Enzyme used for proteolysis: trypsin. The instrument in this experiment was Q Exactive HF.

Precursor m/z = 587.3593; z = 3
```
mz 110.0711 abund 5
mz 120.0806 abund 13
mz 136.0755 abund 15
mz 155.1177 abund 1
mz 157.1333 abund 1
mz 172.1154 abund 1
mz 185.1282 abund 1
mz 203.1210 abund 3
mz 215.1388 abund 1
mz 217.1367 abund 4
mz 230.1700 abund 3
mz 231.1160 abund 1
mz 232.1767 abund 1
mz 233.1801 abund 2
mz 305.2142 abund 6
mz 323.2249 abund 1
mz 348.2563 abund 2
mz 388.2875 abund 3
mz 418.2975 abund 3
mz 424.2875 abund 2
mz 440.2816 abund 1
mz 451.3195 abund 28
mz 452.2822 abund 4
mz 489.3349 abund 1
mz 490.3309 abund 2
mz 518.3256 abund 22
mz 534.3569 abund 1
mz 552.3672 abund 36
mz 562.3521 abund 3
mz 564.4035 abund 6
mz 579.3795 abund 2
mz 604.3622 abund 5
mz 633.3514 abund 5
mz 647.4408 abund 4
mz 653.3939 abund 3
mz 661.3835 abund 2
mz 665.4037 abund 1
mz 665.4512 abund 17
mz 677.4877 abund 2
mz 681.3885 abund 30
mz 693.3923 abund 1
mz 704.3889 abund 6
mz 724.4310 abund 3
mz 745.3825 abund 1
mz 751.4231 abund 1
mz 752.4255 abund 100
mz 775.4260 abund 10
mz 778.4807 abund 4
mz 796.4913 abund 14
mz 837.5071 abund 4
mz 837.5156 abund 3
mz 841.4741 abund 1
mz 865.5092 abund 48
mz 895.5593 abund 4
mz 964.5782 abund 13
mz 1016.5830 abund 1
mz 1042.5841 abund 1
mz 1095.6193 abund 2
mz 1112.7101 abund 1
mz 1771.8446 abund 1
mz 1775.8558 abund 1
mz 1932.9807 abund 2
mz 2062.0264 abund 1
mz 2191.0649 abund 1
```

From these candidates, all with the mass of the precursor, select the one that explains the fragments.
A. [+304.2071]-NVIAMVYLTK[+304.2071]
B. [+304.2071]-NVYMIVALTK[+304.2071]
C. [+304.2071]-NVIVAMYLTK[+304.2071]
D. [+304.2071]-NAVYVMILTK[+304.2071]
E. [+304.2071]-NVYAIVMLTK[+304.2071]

Candidate E, [+304.2071]-NVYAIVMLTK[+304.2071]. Number of matched b and y ions: 5 for A, 6 for B, 5 for C, 5 for D and 11 for E.

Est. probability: 0.99
Interpreted peaks: 451.3195 y1, 552.3672 y2, 665.4512 y3, 796.4913 y4, 895.5593 y5, 518.3256 b2, 681.3885 b3, 752.4255 b4, 865.5092 b5, 964.5782 b6, 1095.6193 b7, 534.3569 y2-H2O, 647.4408 y3-H2O, 778.4807 y4-H2O, 490.3309 a2, 653.3939 a3, 724.4310 a4, 837.5156 a5, 157.1333 internal AI-CO, 185.1282 internal AI, 203.1210 internal VM-CO, 215.1388 internal LT, 231.1160 internal VM, 136.0755 imm(Y), 305.2142 cleaved tag